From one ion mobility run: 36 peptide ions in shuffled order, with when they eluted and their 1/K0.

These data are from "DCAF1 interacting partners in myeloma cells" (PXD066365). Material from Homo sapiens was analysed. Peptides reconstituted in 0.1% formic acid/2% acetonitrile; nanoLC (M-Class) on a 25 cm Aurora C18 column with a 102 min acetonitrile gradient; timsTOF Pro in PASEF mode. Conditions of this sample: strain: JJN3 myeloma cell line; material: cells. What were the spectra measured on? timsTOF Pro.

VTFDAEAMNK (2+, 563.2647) RT 52.8 min; 1/K0 = 0.857
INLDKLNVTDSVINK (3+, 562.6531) RT 76.9 min; 1/K0 = 0.852
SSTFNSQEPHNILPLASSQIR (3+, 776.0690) RT 78.2 min; 1/K0 = 0.931
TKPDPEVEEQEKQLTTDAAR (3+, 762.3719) RT 51.9 min; 1/K0 = 0.901
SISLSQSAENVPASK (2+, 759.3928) RT 53.8 min; 1/K0 = 0.999
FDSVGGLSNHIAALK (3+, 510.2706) RT 72.4 min; 1/K0 = 0.813
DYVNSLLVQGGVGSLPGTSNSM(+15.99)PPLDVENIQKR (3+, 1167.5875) RT 98.9 min; 1/K0 = 1.086
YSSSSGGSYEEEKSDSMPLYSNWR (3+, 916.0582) RT 73.2 min; 1/K0 = 0.951
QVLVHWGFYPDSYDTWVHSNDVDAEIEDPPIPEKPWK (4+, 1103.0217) RT 103.8 min; 1/K0 = 1.146
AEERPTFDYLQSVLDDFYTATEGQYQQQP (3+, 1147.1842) RT 117.0 min; 1/K0 = 1.121
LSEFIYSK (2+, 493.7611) RT 58.1 min; 1/K0 = 0.821
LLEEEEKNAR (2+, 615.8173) RT 34.1 min; 1/K0 = 0.935
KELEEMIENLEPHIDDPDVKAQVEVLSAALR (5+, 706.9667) RT 108.1 min; 1/K0 = 0.936
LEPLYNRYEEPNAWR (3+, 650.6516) RT 74.6 min; 1/K0 = 0.851
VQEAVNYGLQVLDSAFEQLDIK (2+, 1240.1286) RT 116.3 min; 1/K0 = 1.313
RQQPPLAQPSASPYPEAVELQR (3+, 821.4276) RT 70.4 min; 1/K0 = 0.946
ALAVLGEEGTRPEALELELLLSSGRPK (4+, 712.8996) RT 102.7 min; 1/K0 = 0.983
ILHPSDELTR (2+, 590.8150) RT 63.8 min; 1/K0 = 0.892
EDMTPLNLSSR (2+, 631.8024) RT 64.7 min; 1/K0 = 0.920
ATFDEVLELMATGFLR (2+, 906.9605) RT 118.9 min; 1/K0 = 1.110
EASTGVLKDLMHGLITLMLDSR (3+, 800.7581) RT 118.0 min; 1/K0 = 0.972
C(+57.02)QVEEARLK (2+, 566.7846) RT 50.7 min; 1/K0 = 0.874
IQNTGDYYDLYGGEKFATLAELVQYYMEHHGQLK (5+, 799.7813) RT 110.6 min; 1/K0 = 0.985
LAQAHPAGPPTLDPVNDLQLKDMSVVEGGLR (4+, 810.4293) RT 95.3 min; 1/K0 = 0.906
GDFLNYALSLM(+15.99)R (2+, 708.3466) RT 97.6 min; 1/K0 = 0.988
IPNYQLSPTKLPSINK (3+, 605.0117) RT 75.5 min; 1/K0 = 0.790
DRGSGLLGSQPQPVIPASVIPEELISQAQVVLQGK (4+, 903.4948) RT 117.5 min; 1/K0 = 1.029
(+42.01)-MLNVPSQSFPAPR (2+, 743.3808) RT 94.2 min; 1/K0 = 1.038
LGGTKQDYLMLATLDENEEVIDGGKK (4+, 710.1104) RT 90.6 min; 1/K0 = 0.931
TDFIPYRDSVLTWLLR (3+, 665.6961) RT 110.3 min; 1/K0 = 0.862
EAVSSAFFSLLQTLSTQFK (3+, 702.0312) RT 118.9 min; 1/K0 = 0.935
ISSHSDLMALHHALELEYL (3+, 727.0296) RT 94.0 min; 1/K0 = 0.896
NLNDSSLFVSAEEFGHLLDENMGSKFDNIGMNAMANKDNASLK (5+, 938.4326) RT 111.0 min; 1/K0 = 1.027
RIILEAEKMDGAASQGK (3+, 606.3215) RT 47.8 min; 1/K0 = 0.864
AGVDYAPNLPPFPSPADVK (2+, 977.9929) RT 94.7 min; 1/K0 = 1.130
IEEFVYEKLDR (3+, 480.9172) RT 65.9 min; 1/K0 = 0.810